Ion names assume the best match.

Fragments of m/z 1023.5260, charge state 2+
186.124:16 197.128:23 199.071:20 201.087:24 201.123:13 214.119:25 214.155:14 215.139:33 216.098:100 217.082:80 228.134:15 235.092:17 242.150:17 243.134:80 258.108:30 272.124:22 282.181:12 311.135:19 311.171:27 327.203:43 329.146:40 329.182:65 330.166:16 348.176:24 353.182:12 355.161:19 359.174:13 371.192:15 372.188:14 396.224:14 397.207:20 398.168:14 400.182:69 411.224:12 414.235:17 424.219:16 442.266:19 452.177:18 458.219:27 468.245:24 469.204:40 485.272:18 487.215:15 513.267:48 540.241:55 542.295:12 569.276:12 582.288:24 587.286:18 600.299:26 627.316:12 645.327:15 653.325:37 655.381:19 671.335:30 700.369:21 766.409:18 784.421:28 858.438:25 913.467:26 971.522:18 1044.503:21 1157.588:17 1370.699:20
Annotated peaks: 235.092 -> y2 +ES; 348.176 -> y3 +I; 258.108 -> b3 +GAE; 329.146 -> b4 +A; 400.182 -> b5 +A; 513.267 -> b6 +L; 600.299 -> b7 +S; 671.335 -> b8 +A; 784.421 -> b9 +L; 913.467 -> b10 +E; 1044.503 -> b11 +M; 1157.588 -> b12 +I; 1370.699 -> b14 +NV; 217.082 -> y2-H2O; 330.166 -> y3-H2O; 311.135 -> b4-H2O; 582.288 -> b7-H2O; 653.325 -> b8-H2O; 766.409 -> b9-H2O; 372.188 -> a5; 485.272 -> a6; 272.124 -> int(AEA); 311.171 -> int(LSQ-H2O); 327.203 -> int(INV); 329.182 -> int(LSQ); 353.182 -> int(QIE-H2O); 359.174 -> int(MIN); 371.192 -> int(QIE); 414.235 -> int(NVLS); 442.266 -> int(LSQI)
Call: GAEAALSALEMINVLSQIES
How sure: 99%
Alternatives: none
Molecular formula: C87H148N22O32S; Theoretical neutral mass: 2045.0351 Da; Error: +1.2 ppm; Explained intensity: 51%; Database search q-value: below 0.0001; Source protein: 6,7-dimethyl-8-ribityllumazine synthase (ribH, B6EI99); Protein positions: 137-156; Organism: Aliivibrio salmonicida; Measured neutral mass: 2045.037 Da

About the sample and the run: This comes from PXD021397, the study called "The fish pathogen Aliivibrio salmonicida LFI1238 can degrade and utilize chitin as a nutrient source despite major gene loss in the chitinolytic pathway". Derived from Aliivibrio salmonicida LFI1238. Experimental condition: strain: LFI1238; medium: minimal medium with 1% beta-chitin as sole carbon source; time: mid-exponential phase. Cleaved with trypsin. The mass spectrometer used was Q Exactive, with HCD as the fragmentation method.